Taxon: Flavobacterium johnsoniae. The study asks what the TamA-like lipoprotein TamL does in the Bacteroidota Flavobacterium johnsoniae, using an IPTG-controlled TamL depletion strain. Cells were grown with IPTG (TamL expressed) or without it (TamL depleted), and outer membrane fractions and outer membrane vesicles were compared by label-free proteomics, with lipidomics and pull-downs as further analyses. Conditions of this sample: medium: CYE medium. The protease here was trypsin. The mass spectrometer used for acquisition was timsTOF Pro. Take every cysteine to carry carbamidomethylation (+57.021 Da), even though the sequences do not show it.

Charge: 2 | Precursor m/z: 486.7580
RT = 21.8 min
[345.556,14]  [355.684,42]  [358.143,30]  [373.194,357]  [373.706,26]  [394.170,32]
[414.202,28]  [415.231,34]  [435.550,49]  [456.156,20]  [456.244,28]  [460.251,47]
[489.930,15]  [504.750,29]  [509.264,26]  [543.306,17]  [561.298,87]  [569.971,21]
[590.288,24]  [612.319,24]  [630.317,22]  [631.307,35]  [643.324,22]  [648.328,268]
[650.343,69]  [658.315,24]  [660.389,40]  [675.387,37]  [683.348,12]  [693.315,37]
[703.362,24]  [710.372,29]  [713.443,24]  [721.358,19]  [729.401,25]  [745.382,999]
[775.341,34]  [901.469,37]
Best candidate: AGVPSTGLDR [secure, 99%]
Mods: none
Elemental formula: C40H69N13O15
Calculated mass: 971.5036 Da
Intensity explained: 69%
Backbone bonds with an ion: 5 of 9
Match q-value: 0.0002
Peak identities:
* 745.382 = y(7)
* 373.194 = y(7)^2
* 648.328 = y(6)
* 561.298 = y(5)
* 460.251 = y(4)
* 901.469 = y(9)
* 631.307 = y(6)-NH3
* 456.244 = internal PSTGL
* 630.317 = y(6)-H2O